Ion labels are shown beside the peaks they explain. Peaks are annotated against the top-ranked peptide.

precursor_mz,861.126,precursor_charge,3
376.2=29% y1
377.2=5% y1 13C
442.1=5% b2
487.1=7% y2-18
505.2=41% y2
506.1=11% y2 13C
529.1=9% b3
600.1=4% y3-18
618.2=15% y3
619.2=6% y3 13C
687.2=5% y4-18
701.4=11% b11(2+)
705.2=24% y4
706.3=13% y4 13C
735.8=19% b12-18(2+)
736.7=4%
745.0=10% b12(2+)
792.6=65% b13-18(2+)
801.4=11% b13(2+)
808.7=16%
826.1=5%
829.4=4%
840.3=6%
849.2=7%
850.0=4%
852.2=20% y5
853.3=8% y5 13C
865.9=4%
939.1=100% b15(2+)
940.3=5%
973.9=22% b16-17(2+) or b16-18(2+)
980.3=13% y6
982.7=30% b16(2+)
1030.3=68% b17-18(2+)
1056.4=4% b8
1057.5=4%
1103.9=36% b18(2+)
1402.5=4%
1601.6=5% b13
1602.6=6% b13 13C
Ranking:
1) [TMT6plex]-LVSPETEASEESLQFSLEK[TMT6plex] | 99%
Modifications: a TMT 6/10/11-plex tag on the N-terminus and a TMT 6/10/11-plex tag on K19
Theoretical neutral mass: 2580.3576 Da
Bond coverage: 11 of 18
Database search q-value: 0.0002

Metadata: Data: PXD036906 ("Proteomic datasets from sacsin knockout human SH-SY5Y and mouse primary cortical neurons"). The sample was sourced from Mus musculus. Proteins were digested with trypsin. The data were collected using CID fragmentation. Fragments were measured at unit resolution, so match them within 0.5 m/z.